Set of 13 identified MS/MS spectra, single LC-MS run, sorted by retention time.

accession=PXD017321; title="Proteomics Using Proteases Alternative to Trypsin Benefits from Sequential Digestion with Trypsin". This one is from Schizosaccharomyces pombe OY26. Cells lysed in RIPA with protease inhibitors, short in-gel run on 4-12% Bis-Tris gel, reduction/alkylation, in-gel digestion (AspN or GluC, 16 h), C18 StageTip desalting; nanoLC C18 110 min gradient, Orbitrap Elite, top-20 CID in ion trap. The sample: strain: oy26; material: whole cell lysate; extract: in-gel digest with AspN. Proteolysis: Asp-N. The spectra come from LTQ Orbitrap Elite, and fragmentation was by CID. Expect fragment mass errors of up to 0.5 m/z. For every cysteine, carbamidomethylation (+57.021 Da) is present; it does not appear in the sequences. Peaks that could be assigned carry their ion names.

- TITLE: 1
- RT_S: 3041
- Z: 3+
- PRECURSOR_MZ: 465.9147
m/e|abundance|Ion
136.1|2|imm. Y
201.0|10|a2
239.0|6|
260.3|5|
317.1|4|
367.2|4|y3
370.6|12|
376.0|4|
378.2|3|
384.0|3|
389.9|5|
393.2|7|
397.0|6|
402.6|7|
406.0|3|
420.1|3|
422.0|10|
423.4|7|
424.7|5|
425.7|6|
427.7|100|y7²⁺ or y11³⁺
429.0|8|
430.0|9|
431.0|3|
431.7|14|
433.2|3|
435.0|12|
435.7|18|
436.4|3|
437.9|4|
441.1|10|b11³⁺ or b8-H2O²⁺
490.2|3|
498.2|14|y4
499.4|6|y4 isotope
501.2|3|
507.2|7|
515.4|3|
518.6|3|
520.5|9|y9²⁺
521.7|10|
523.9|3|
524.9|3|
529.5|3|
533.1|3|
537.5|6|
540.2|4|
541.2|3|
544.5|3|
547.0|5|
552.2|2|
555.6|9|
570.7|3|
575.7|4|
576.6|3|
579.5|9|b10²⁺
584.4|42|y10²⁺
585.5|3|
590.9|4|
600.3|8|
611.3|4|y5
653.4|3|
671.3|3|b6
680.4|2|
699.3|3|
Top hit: DLKKGENIMKYG, 0.99
Cleavages seen: 7 of 11

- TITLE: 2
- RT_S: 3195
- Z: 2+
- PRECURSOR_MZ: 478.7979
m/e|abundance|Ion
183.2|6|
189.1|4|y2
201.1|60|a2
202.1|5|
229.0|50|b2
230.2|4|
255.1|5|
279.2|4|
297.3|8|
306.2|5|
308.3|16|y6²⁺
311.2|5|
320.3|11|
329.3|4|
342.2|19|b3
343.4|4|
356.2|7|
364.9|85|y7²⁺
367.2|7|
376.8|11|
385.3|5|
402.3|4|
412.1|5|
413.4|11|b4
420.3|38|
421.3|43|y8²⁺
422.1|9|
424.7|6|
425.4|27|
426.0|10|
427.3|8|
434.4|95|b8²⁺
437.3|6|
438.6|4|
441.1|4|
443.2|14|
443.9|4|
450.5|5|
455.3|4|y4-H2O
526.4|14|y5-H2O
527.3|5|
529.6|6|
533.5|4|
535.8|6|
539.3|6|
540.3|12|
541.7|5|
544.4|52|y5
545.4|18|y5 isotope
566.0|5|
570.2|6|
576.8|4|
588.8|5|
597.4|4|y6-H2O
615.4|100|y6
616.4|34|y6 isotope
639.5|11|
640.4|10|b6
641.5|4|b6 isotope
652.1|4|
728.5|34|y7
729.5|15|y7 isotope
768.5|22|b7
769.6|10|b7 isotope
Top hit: DLLAARKVA, 0.99
Cleavages seen: 7 of 8

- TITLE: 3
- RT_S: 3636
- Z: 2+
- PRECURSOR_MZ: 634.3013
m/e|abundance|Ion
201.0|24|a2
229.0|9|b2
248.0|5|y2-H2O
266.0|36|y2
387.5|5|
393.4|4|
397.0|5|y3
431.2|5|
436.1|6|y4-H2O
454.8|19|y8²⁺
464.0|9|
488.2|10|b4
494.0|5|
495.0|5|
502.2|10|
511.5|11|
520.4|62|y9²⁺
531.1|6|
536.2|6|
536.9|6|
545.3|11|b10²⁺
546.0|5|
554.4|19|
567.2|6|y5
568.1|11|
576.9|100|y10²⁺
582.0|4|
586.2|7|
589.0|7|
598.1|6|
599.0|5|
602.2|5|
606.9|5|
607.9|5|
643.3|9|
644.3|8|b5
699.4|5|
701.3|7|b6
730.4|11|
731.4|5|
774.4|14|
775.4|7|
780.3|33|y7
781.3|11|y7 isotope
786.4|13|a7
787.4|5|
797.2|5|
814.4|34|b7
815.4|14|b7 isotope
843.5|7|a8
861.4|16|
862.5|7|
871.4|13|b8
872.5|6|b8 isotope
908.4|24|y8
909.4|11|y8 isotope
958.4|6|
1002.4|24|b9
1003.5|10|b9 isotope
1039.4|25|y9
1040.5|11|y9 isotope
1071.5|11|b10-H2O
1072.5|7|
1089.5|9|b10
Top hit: DIMKRGLGMSC, 0.99
Cleavages seen: 10 of 10

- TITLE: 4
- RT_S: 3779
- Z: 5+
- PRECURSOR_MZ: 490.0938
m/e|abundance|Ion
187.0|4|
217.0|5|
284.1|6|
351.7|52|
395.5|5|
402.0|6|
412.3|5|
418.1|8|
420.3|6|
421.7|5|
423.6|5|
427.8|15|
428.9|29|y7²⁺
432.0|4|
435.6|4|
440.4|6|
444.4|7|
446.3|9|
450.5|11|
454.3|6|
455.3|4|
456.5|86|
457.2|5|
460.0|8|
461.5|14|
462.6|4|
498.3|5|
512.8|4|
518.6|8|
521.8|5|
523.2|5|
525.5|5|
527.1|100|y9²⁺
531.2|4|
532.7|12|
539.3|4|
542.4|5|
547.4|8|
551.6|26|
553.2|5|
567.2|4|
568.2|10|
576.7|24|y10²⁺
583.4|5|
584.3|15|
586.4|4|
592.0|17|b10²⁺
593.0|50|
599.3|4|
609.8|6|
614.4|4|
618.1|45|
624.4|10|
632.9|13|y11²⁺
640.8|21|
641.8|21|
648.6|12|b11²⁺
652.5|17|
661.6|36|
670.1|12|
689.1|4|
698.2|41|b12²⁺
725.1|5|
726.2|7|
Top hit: DENLKKNIKVLVPVNEKPQKL, 0.90
Cleavages seen: 4 of 20

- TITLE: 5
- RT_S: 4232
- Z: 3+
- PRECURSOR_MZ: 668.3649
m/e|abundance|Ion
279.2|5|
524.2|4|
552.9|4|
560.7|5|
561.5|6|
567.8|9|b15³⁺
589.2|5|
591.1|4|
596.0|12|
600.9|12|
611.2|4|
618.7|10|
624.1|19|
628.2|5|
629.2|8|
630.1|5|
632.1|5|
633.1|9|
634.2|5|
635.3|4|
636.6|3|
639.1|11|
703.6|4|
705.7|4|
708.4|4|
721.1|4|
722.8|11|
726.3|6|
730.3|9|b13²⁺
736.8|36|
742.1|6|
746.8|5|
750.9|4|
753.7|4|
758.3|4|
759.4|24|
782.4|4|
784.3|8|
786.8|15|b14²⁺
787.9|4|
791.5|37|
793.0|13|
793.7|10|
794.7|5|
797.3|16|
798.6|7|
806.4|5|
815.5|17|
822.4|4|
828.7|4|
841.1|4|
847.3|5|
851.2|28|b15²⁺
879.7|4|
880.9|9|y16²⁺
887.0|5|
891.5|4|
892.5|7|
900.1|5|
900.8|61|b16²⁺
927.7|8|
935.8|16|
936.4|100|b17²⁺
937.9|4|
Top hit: DKFSGEKKSLPLQIEVAN, 0.90
Cleavages seen: 6 of 17

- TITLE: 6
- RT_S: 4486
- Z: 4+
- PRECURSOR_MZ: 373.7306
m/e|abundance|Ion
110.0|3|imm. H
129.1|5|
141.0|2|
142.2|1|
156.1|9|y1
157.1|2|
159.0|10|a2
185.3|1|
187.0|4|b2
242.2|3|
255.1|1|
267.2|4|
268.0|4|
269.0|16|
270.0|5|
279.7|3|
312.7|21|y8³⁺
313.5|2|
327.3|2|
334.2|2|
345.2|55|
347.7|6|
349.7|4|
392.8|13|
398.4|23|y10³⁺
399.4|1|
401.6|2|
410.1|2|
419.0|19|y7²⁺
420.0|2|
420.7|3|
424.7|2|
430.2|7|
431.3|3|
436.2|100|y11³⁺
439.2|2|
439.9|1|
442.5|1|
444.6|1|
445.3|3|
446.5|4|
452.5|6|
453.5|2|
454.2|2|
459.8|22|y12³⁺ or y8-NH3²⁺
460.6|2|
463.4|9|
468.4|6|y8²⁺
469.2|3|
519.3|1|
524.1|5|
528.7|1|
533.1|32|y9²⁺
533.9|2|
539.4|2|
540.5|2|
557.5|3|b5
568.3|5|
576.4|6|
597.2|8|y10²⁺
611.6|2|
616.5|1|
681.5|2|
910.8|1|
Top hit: DALKEVLKRALVH, 0.99
Cleavages seen: 6 of 12

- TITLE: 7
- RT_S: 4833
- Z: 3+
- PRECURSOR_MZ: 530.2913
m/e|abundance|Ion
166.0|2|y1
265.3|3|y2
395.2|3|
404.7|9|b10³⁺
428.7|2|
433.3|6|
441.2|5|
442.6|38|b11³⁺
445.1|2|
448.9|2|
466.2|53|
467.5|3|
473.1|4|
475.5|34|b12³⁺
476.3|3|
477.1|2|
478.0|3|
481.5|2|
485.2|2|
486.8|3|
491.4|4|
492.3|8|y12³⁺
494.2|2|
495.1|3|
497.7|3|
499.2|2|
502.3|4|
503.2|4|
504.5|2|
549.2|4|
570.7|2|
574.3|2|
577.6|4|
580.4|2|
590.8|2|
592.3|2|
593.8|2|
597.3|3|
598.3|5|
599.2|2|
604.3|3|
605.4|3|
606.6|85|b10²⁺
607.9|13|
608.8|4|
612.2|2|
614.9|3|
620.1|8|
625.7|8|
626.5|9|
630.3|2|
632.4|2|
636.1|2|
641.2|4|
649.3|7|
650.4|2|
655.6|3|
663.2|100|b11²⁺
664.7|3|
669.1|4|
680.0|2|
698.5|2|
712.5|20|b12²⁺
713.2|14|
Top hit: DRIFISDRAHLVF, 0.90
Cleavages seen: 4 of 12

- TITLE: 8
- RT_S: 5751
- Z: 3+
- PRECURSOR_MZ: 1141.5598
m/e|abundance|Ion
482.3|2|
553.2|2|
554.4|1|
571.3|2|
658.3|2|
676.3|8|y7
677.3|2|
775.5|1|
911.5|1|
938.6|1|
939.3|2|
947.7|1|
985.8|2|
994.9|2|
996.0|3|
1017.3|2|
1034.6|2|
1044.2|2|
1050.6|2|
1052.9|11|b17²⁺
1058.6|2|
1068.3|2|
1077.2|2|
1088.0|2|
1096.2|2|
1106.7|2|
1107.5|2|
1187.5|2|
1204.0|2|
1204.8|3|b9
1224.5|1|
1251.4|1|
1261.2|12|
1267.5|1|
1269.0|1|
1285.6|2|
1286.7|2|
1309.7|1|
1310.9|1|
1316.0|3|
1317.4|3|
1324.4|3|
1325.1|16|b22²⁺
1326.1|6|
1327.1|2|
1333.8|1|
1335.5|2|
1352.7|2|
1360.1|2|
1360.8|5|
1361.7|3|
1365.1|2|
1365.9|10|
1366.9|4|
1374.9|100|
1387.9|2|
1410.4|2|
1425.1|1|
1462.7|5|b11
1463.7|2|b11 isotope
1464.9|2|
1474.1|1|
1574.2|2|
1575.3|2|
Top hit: (+42.01)-SWLFTRNKEEEPTSKIDSSELQVPTEATAS, 0.90
Cleavages seen: 5 of 29

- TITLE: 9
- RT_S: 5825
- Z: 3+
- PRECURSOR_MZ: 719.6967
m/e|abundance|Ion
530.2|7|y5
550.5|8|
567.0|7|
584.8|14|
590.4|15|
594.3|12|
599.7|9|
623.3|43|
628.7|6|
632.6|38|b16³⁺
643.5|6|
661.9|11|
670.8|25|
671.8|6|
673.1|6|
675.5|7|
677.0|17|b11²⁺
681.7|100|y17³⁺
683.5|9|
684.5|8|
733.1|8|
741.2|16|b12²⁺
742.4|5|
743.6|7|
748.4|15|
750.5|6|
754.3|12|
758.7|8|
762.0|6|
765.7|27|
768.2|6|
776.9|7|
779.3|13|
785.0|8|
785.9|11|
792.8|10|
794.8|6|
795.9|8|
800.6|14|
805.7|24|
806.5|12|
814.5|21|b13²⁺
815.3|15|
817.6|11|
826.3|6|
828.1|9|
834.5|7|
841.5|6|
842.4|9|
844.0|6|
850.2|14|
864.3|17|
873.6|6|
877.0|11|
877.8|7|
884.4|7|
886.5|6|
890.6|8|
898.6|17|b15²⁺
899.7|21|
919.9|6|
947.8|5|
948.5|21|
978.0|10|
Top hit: DIRELMAFRGYKFPAVDE, 0.90
Cleavages seen: 6 of 17

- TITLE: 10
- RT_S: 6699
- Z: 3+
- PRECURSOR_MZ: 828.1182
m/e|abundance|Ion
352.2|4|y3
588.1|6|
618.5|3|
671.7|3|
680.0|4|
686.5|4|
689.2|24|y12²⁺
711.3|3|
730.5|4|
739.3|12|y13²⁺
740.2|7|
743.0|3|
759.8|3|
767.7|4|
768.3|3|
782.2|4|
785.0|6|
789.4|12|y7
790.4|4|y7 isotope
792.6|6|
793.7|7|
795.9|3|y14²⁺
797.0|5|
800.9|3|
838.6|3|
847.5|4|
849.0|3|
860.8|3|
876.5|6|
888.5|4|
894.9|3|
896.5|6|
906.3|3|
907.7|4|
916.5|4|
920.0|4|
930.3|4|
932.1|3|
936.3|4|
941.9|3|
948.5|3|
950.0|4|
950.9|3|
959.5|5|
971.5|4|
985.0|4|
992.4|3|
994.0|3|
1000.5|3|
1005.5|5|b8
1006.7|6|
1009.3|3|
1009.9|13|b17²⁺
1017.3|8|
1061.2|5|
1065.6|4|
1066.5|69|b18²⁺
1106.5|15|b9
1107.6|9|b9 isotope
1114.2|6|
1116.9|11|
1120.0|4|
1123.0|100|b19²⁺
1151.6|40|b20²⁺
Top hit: DFLIKQFLTPTTCQPKVIIGY, 0.90
Cleavages seen: 8 of 20

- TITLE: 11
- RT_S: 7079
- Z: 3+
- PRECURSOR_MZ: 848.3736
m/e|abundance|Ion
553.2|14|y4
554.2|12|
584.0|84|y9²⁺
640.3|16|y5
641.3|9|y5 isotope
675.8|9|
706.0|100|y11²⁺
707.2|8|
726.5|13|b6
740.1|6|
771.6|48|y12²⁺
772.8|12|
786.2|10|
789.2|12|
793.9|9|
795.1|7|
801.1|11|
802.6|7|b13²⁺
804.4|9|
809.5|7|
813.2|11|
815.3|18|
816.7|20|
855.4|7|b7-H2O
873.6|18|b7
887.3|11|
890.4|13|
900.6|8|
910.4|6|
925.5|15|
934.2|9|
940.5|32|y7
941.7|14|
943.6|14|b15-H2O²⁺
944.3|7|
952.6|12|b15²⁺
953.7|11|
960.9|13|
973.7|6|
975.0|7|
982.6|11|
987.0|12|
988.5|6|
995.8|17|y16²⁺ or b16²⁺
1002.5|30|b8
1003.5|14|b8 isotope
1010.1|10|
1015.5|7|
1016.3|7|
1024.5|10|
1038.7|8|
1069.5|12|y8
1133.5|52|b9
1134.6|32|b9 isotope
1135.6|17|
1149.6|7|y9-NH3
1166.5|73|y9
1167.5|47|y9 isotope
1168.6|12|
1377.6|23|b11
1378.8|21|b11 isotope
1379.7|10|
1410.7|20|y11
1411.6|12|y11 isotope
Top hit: DKFYTAFEMPFPENWSFYSH, 0.99
Cleavages seen: 9 of 19

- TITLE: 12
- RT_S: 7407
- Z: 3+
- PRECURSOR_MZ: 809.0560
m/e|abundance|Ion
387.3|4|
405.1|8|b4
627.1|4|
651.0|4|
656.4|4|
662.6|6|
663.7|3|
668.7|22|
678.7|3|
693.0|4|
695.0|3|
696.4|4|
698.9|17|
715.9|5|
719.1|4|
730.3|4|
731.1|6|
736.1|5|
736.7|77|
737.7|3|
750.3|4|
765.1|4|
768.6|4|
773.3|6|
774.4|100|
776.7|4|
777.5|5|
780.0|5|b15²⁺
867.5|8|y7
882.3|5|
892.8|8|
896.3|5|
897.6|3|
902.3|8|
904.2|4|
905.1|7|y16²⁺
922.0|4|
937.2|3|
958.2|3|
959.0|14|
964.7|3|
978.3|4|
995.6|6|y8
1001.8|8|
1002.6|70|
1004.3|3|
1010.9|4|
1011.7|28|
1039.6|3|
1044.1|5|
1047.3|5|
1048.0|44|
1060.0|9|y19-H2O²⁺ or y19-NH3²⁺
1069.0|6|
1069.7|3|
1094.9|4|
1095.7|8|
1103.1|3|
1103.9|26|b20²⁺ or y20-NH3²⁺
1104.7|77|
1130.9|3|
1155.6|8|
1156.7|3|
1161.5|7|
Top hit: DSSDPDGPAEALFQKPYFQLLS, 0.90
Cleavages seen: 4 of 21

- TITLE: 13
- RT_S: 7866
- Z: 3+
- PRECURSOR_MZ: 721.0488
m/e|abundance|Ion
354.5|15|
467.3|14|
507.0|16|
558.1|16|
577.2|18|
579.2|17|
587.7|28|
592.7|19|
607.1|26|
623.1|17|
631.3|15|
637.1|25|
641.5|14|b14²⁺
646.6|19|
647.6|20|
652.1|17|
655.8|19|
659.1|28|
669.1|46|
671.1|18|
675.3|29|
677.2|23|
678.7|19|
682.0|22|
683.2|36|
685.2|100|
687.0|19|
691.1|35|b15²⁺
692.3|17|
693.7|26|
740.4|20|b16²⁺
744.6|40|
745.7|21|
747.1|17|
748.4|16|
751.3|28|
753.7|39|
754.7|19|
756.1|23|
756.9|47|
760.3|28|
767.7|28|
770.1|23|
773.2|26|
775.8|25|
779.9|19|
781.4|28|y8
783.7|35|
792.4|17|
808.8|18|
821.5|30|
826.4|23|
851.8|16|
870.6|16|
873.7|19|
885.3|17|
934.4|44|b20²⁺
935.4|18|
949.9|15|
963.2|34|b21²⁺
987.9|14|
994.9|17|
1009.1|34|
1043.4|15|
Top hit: DDVAGVALGGALKNVVAM(+15.99)AVGFA, 0.90
Cleavages seen: 5 of 22